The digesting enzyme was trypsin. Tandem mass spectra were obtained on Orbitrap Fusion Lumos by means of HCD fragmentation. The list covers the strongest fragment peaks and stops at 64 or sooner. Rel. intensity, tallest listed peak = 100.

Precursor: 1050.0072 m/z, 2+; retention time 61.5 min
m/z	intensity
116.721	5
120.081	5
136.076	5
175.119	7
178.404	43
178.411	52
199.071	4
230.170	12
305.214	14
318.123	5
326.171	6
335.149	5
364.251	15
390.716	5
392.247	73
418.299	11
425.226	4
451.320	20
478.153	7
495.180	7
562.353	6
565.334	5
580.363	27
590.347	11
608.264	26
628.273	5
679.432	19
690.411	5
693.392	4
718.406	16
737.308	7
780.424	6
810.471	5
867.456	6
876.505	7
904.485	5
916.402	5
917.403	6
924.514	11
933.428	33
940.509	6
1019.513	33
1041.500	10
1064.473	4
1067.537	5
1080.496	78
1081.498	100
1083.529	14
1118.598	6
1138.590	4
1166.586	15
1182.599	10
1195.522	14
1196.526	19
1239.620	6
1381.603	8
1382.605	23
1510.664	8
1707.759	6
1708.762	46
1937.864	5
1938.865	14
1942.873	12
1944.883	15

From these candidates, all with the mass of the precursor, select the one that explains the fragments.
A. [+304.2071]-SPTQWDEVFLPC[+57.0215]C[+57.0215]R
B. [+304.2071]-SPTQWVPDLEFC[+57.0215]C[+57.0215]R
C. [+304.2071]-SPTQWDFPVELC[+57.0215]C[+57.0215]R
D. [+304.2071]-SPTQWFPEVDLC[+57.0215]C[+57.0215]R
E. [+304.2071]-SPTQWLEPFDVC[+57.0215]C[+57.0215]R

Answer: C

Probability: 99%
Interpreted peaks: y8 iso1 (1081.498) | y8 (1080.496) | b1 (392.247) | y7 (933.428) | b6 (1019.513) | y4 (608.264) | y9 iso1 (1196.526) | b4 (718.406) | b7 (1166.586) | a1 (364.251) | intact tag (305.214) | y9 (1195.522) | b3 (590.347) | p-NH3++ (1041.500) | y10 (1381.603) | y3 (495.180) | y3-NH3 (478.153) | y5 (737.308) | y1 (175.119) | y13 (1707.759) | internal PVE (326.171) | y7-NH3 iso1 (917.403) | a3 (562.353) | y7-NH3 (916.402) | y2 (335.149) | y2-NH3 (318.123) | a4 (690.411) | b5 (904.485) | Imm-F (120.081) | internal PTQWD (628.273) | a7 (1138.590)